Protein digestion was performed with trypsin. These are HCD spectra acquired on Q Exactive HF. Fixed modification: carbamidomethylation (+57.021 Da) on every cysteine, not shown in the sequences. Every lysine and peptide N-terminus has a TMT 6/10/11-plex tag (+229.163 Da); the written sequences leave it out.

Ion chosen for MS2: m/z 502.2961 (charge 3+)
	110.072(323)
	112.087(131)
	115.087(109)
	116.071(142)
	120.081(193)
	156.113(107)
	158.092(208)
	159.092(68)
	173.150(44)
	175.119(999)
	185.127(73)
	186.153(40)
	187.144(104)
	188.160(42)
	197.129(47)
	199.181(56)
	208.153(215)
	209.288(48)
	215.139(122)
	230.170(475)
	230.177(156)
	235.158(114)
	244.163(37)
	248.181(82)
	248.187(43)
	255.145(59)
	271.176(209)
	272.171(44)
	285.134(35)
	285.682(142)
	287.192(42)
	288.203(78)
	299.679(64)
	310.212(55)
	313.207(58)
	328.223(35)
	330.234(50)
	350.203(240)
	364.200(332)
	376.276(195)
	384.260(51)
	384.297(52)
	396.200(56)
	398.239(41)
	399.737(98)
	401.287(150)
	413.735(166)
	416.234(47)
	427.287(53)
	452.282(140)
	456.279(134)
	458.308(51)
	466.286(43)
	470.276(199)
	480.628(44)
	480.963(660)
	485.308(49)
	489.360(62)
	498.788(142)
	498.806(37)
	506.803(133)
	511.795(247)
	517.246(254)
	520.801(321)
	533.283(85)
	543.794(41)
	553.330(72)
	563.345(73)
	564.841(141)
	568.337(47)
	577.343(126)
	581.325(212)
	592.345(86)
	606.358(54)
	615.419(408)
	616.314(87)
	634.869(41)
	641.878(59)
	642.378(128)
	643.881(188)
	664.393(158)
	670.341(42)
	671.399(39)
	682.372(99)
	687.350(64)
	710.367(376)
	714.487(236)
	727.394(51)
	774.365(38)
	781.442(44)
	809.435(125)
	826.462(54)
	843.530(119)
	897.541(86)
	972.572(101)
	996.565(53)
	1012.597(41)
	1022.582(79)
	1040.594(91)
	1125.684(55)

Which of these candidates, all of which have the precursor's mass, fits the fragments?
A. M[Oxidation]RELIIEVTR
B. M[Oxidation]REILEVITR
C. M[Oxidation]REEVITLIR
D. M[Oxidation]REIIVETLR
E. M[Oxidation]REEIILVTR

C. Ion matches (b and y): 4 for A, 4 for B, 9 for C, 5 for D and 6 for E.

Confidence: 0.99
Peak assignments: 175.119: y1; 480.963: precursor-CH4SO+++; 230.170: cleaved tag; 615.419: y5; 714.487: y6; 271.176: y2-NH3; 158.092: y1-NH3; 401.287: y3; 564.841: y9++; 112.087: imm R-NH3; 843.530: y7; 972.572: y8; 1040.594: b7-CH4SO; 288.203: y2; 396.200: b4++; 310.212: int(ITL-H2O); 826.462: b5-CH4SO; 727.394: b4-CH4SO; 384.260: y3-NH3; 485.308: y4-NH3; 543.794: b7-H2O++; 774.365: b4-NH3; 328.223: int(ITL)